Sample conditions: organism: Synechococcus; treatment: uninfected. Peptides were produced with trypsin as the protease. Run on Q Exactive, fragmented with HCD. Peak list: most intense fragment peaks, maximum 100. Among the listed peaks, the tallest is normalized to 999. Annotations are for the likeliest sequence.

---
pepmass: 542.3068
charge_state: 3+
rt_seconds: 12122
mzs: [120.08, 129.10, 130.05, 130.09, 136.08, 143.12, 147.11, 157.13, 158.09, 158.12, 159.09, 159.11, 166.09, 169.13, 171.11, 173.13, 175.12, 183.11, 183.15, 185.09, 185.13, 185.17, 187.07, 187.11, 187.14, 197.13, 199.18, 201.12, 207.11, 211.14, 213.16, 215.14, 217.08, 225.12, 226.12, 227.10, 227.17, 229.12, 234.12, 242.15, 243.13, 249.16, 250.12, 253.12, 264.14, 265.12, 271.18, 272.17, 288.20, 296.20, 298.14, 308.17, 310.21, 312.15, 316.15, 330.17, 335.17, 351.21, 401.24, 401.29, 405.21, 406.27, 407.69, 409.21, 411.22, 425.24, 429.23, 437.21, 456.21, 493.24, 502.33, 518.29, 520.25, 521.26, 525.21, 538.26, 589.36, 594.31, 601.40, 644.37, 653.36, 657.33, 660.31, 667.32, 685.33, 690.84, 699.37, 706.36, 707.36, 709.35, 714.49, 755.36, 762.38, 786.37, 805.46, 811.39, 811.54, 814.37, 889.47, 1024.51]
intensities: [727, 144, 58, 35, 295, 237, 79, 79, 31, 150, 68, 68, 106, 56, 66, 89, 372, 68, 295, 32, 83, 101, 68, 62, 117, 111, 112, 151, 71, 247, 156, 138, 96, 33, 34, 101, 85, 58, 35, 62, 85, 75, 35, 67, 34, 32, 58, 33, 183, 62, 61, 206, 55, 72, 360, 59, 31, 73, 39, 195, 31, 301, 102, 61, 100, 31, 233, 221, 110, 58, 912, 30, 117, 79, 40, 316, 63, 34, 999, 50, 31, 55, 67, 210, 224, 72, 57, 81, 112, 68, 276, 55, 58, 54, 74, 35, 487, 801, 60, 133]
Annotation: y1 at 175.12 | y2 at 288.20 | y3 at 401.29 | y4 at 502.33 | y5 at 601.40 | y6 at 714.49 | y7 at 811.54 | y7^2 at 406.27 | b1 at 171.11 | b2 at 308.17 | b3 at 437.21 | b4 at 538.26 | b5 at 685.33 | b6 at 814.37 | b6^2 at 407.69 | b7^2 at 456.21 | b8 at 1024.51 | y1-NH3 at 158.09 | y2-NH3 at 271.18 | b4-H2O at 520.25 | b5-H2O at 667.32 | a1 at 143.12 | a6 at 786.37 | internal-VT-CO at 173.13 | internal-VT-H2O at 183.11 | internal-PL-CO at 183.15 | internal-LV-CO at 185.17 | internal-TL-CO at 187.14 | internal-TL-H2O at 197.13 | internal-LL-CO at 199.18 | internal-VT at 201.12 | internal-PL at 211.14 | internal-LV at 213.16 | internal-TL at 215.14 | internal-EP at 227.10 | internal-LL at 227.17 | internal-PLV at 310.21 | F immonium at 120.08
Suggested sequence: [+57.0215]-IHETFEPLVTLLR
ID confidence: strong, 85%
Modified residues: carbamidomethylation on the N-terminus
Explained intensity: 67%
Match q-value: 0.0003
Order not shown by the fragments: none